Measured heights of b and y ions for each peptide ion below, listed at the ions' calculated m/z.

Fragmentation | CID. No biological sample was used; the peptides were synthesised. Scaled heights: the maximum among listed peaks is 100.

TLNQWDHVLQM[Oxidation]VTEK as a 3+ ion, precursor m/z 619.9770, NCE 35
(822.396 100) "y13^2"
(701.345 8) "y11^2"
(765.375 6) "y12^2"
(608.306 5) "y10^2"
(751.365 4) "y6"
(215.139 4) "b2"
(554.283 2) "b9^2"
(864.450 2) "y7"
(550.792 2) "y9^2"
(878.938 2) "y14^2"
(377.203 1) "y3"
(691.830 1) "b11^2"
(856.409 1) "b14^2"
(497.741 1) "b8^2"
(457.241 1) "b4"
(963.518 1) "y8"
(741.364 1) "b12^2"
(476.271 1) "y4"
(791.888 1) "b13^2"
(994.474 1) "b8"
(758.347 1) "b6"
(276.155 1) "y2"
(643.320 1) "b5"
(895.406 1) "b7"
(482.263 1) "y8^2"
(329.182 1) "b3"
(376.186 1) "y6^2"
(432.728 1) "y7^2"
(448.206 1) "b7^2"
(312.157 1) "y5^2"
(1107.558 1) "b9"
(1100.577 1) "y9"
(1215.604 1) "y10"
(1235.617 1) "b10"
(623.307 1) "y5"
(189.105 1) "y3^2"
(1481.721 1) "b12"

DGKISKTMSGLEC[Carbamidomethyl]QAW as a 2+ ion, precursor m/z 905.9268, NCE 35
(848.413 100) "y15^2"
(803.882 91) "b15^2"
(861.450 48) "b8"
(1118.587 45) "b11"
(1247.630 38) "b12"
(1397.619 31) "y12"
(629.362 29) "b6"
(768.363 25) "b14^2"
(948.482 24) "b9"
(950.404 23) "y8"
(1182.492 17) "y10"
(414.235 15) "b4"
(1510.703 15) "y13"
(863.372 15) "y7"
(564.224 15) "y4"
(730.409 14) "b7"
(501.267 14) "b5"
(1081.444 12) "y9"
(1310.587 11) "y11"
(819.903 11) "y14^2"
(1407.661 11) "b13"
(1005.503 10) "b10"
(704.334 10) "b13^2"
(693.266 10) "y5"
(806.350 9) "y6"
(301.151 4) "b3"
(755.855 4) "y13^2"
(1535.719 3) "b14"
(404.193 2) "y3"
(624.319 2) "b12^2"
(1606.756 2) "b15"
(655.797 2) "y11^2"
(276.134 1) "y2"
(431.229 1) "b8^2"
(1638.798 1) "y14"
(503.255 1) "b10^2"
(559.797 1) "b11^2"

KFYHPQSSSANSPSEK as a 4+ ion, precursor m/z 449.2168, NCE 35
(460.240 100) "y4"
(624.294 78) "b11^2"
(401.206 76) "b6^2"
(549.918 66) "b15^3"
(567.272 55) "b10^2"
(531.754 54) "b9^2"
(576.293 38) "b4"
(416.532 34) "b11^3"
(230.624 31) "y4^2"
(331.161 28) "y6^2"
(547.272 24) "y5"
(661.315 17) "y6"
(410.196 16) "y8^2"
(378.517 15) "b10^3"
(274.140 13) "y5^2"
(363.187 13) "y3"
(667.810 11) "b12^2"
(506.899 9) "y14^3"
(506.904 9) "b14^3"
(147.113 7) "y1"
(276.155 4) "y2"
(276.171 4) "b2"
(555.922 4) "y15^3"
(561.257 4) "y11^2"
(488.238 3) "b8^2"
(497.228 3) "y10^2"
(325.828 3) "b8^3"
(673.346 2) "b5"
(366.680 2) "y7^2"
(801.404 2) "b6"
(296.817 2) "b7^3"
(716.336 2) "b13^2"
(732.352 1) "y7"
(439.234 1) "b3"
(225.120 1) "b5^3"
(337.176 1) "b5^2"
(453.712 1) "y9^2"
(220.121 1) "b3^2"
(452.544 1) "y13^3"
(678.313 1) "y13^2"
(1062.500 1) "b9"
(288.650 1) "b4^2"
(975.468 1) "b8"
(824.374 1) "b15^2"
(1121.507 1) "y11"
(182.097 1) "y3^2"
(888.436 1) "b7"
(444.722 1) "b7^2"
(833.379 1) "y15^2"
(819.384 1) "y8"
(1133.537 1) "b10"

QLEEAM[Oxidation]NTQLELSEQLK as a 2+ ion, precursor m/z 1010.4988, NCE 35
(604.330 100) "y5"
(717.414 89) "y6"
(846.457 76) "y7"
(959.541 71) "y8"
(1302.690 60) "y11"
(1303.583 52) "b11"
(1087.599 47) "y9"
(1188.647 39) "y10"
(1449.725 35) "y12"
(718.308 31) "b6"
(1520.762 28) "y13"
(1416.667 26) "b12"
(1649.805 22) "y14"
(517.298 20) "y4"
(1174.541 16) "b10"
(760.885 14) "y13^2"
(946.469 13) "y16^2"
(889.927 12) "y15^2"
(388.255 12) "y3"
(1061.457 12) "b9"
(371.193 12) "b3"
(933.398 11) "b8"
(1632.742 8) "b14"
(500.235 8) "b4"
(571.272 7) "b5"
(1503.700 7) "b13"
(1778.848 6) "y15"
(832.351 6) "b7"
(1873.885 5) "b16"
(725.366 5) "y12^2"
(825.406 5) "y14^2"
(1760.801 5) "b15"
(544.303 1) "y9^2"
(1891.932 1) "y16"

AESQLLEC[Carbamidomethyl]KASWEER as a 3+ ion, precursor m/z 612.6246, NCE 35
(818.393 100) "y13^2"
(654.306 28) "y10^2"
(597.764 19) "y9^2"
(710.848 18) "y11^2"
(774.877 9) "y12^2"
(706.315 8) "y5"
(533.243 7) "y8^2"
(201.087 7) "b2"
(642.346 6) "b6"
(565.779 5) "b10^2"
(529.262 5) "b5"
(619.283 4) "y4"
(433.204 4) "y3"
(777.353 3) "y6"
(304.162 3) "y2"
(766.856 3) "b13^2"
(453.227 2) "y7^2"
(530.261 2) "b9^2"
(771.388 2) "b7"
(416.178 2) "b4"
(882.915 2) "y14^2"
(288.119 1) "b3"
(353.661 1) "y5^2"
(931.419 1) "b8"
(310.145 1) "y4^2"
(831.377 1) "b14^2"
(1217.583 1) "b11"
(389.180 1) "y6^2"
(1130.551 1) "b10"
(1059.514 1) "b9"
(175.119 1) "y1"
(905.448 1) "y7"
(1065.478 1) "y8"
(217.106 1) "y3^2"
(1194.521 1) "y9"
(1307.605 1) "y10"

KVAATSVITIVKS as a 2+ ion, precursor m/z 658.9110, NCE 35
(1083.677 100) "b11"
(1089.651 57) "y11"
(984.609 48) "b10"
(606.390 37) "b12^2"
(1188.720 34) "y12"
(947.577 21) "y9"
(846.529 19) "y8"
(770.477 17) "b8"
(871.525 17) "b9"
(1018.614 15) "y10"
(547.345 13) "y5"
(234.145 13) "y2"
(228.171 12) "b2"
(333.213 10) "y3"
(370.245 7) "b4"
(759.497 6) "y7"
(436.266 6) "b9^2"
(471.293 6) "b5"
(446.297 5) "y4"
(558.325 5) "b6"
(542.342 5) "b11^2"
(594.864 4) "y12^2"
(299.208 3) "b3"
(545.329 3) "y11^2"
(492.808 2) "b10^2"
(329.200 1) "b7^2"
(380.252 1) "y7^2"
(385.742 1) "b8^2"
(1211.772 1) "b12"
(660.429 1) "y6"

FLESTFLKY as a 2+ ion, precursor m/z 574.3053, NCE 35
(887.451 100) "y7"
(758.408 33) "y6"
(966.529 33) "b8"
(261.160 31) "b2"
(838.435 28) "b7"
(310.176 25) "y2"
(390.202 12) "b3"
(182.081 10) "y1"
(671.376 8) "y5"
(483.768 7) "b8^2"
(725.350 7) "b6"
(423.260 6) "y3"
(1000.535 4) "y8"
(477.234 4) "b4"
(578.282 2) "b5"
(500.771 2) "y8^2"
(444.229 1) "y7^2"
(336.192 1) "y5^2"

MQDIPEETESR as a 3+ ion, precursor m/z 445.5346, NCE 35
(488.217 100) "b4"
(424.193 81) "y7^2"
(260.106 69) "b2"
(585.270 44) "b5"
(391.194 38) "y3"
(602.278 37) "y10^2"
(714.313 28) "b6"
(492.241 25) "y4"
(375.133 23) "b3"
(175.119 22) "y1"
(262.151 21) "y2"
(246.624 11) "y4^2"
(311.146 10) "y5^2"
(621.284 4) "y5"
(847.379 3) "y7"
(843.355 3) "b7"
(944.403 1) "b8"

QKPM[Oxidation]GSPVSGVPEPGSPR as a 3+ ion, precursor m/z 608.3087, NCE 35
(739.373 100) "y7"
(542.776 65) "b11^2"
(370.190 38) "y7^2"
(513.278 19) "y5"
(1084.546 16) "b11"
(493.242 9) "b10^2"
(655.824 4) "b13^2"
(589.812 3) "y12^2"
(257.143 3) "y5^2"
(257.161 3) "b2"
(985.477 3) "b10"
(591.303 2) "b12^2"
(464.731 2) "b9^2"
(895.463 2) "y9"
(783.883 2) "y16^2"
(642.321 2) "y6"
(645.302 1) "b6"
(982.495 1) "y10"
(501.249 1) "b4"
(491.751 1) "y10^2"
(776.377 1) "b16^2"
(419.725 1) "y8^2"
(841.424 1) "b8"
(928.456 1) "b9"
(416.225 1) "y4"
(838.442 1) "y8"
(272.172 1) "y2"
(558.270 1) "b5"
(421.215 1) "b8^2"
(448.235 1) "y9^2"
(541.285 1) "y11^2"
(633.328 1) "y13^2"
(742.355 1) "b7"
(354.214 1) "b3"
(661.839 1) "y14^2"
(359.204 1) "y3"
(323.155 1) "b6^2"
(321.664 1) "y6^2"
(1310.641 1) "b13"
(735.356 1) "y15^2"
(251.128 1) "b4^2"
(1081.564 1) "y11"
(175.119 1) "y1"
(1178.616 1) "y12"

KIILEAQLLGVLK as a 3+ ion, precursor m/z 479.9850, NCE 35
(416.287 100) "y4"
(455.292 78) "b8^2"
(529.371 76) "y5"
(642.455 62) "y6"
(511.834 38) "b9^2"
(597.397 38) "b5"
(398.750 32) "b7^2"
(421.279 30) "y8^2"
(796.493 27) "b7"
(589.879 23) "b11^2"
(646.421 23) "b12^2"
(468.354 22) "b4"
(668.434 19) "b6"
(321.731 16) "y6^2"
(909.577 16) "b8"
(334.721 15) "b6^2"
(355.270 15) "b3"
(385.760 13) "y7^2"
(770.513 11) "y7"
(542.342 11) "y10^2"
(260.197 10) "y2"
(540.345 9) "b10^2"
(359.265 8) "y3"
(265.189 7) "y5^2"
(299.202 4) "b5^2"
(242.186 4) "b2"
(147.113 3) "y1"
(841.551 3) "y8"
(655.426 2) "y12^2"
(1079.682 1) "b10"
(234.681 1) "b4^2"
(1178.751 1) "b11"
(208.647 1) "y4^2"
(970.593 1) "y9"
(1022.661 1) "b9"
(178.139 1) "b3^2"
(180.136 1) "y3^2"
(1083.677 1) "y10"

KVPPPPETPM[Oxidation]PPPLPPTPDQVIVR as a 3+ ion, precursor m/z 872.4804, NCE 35
(763.440 100) "y14^2"
(561.319 79) "y10^2"
(747.905 46) "b14^2"
(1121.631 43) "y10"
(1090.560 40) "b10"
(1194.635 22) "y22^2"
(1494.802 17) "b14"
(796.431 9) "b15^2"
(826.478 8) "y7"
(846.472 8) "b8"
(1024.579 8) "y9"
(844.958 6) "b16^2"
(836.958 6) "y15^2"
(714.914 5) "y13^2"
(642.836 4) "b12^2"
(614.398 4) "y5"
(1171.627 4) "b22^2"
(691.363 3) "b13^2"
(666.388 3) "y12^2"
(1049.056 3) "y19^2"
(1234.715 3) "y11"
(927.526 3) "y8"
(1001.521 3) "b19^2"
(1187.613 3) "b11"
(885.485 3) "y16^2"
(1146.109 2) "y21^2"
(1221.161 2) "b23^2"
(594.310 2) "b11^2"
(1331.768 2) "y12"
(729.425 2) "y6"
(545.784 2) "b10^2"
(745.424 2) "b7"
(895.482 2) "b17^2"
(1097.583 2) "y20^2"
(1000.530 2) "y18^2"
(1428.821 2) "y13"
(1065.551 2) "b20^2"
(1115.085 1) "b21^2"
(486.340 1) "y4"
(943.525 1) "b9"
(413.743 1) "y7^2"
(512.793 1) "y9^2"
(616.382 1) "b6"
(472.266 1) "b9^2"
(1525.874 1) "y14"
(519.329 1) "b5"
(464.267 1) "y8^2"
(387.271 1) "y3"
(422.276 1) "b4"
(325.223 1) "b3"
(1284.666 1) "b12"
(274.187 1) "y2"
(373.216 1) "b7^2"
(1381.718 1) "b13"
(365.216 1) "y6^2"
(1769.962 1) "y16"
(1789.956 1) "b17"
(1591.855 1) "b15"